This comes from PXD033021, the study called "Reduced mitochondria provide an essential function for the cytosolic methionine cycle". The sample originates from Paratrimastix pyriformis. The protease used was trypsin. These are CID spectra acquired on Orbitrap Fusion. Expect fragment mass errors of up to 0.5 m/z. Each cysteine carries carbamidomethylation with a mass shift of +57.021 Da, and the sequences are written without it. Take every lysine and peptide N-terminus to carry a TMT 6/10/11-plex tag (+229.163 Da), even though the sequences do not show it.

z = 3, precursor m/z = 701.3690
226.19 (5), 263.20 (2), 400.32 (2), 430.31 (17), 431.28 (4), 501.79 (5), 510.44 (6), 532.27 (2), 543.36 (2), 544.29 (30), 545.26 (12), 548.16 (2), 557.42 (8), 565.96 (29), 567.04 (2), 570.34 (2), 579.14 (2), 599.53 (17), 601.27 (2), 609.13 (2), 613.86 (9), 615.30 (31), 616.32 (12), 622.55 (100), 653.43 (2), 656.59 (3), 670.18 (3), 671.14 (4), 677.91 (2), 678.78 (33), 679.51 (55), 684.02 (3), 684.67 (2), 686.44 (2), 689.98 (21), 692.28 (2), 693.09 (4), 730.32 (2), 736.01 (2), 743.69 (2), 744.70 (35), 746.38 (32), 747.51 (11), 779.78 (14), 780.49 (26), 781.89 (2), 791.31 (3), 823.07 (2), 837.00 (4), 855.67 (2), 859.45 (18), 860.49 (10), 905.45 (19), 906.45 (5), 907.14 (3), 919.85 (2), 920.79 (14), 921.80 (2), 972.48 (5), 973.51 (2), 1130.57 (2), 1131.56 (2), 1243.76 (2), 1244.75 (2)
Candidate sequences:
#1 VAEFDNPQLLMANPASR: 99%
Modifications: only the fixed ones | Formula: C89[13C]4H149N24[15N]O28S | Intensity explained: 70% | Protein match: Multidrug resistance-associated protein (PAPYR_3321, A0ABQ8UMA8) | Location: 1459-1475 | Taxon: Paratrimastix pyriformis | Order not shown by the fragments: V1-A2, E3-D5, P7-Q8, P14-A15, S16-R17
Peak assignments: 544.29 y5 | 615.30 y6 | 746.38 y7 | 859.45 y8 | 972.48 y9 | 599.53 y11²⁺ | 656.59 y12²⁺ | 400.32 b2 | 791.31 b5 | 905.45 b6 | 1130.57 b8 | 565.96 b8²⁺ | 1243.76 b9 | 622.55 b9²⁺ | 678.78 b10²⁺ | 744.70 b11²⁺ | 779.78 b12²⁺ | 837.00 b13²⁺ | 920.79 b15²⁺ | 430.31 y4 or y8²⁺ | 545.26 y5 iso1 | 616.32 y6 iso1 | 747.51 y7 iso1 | 860.49 y8 iso1 | 906.45 b6 iso1 | 973.51 y9 iso1 | 1131.56 b8 iso1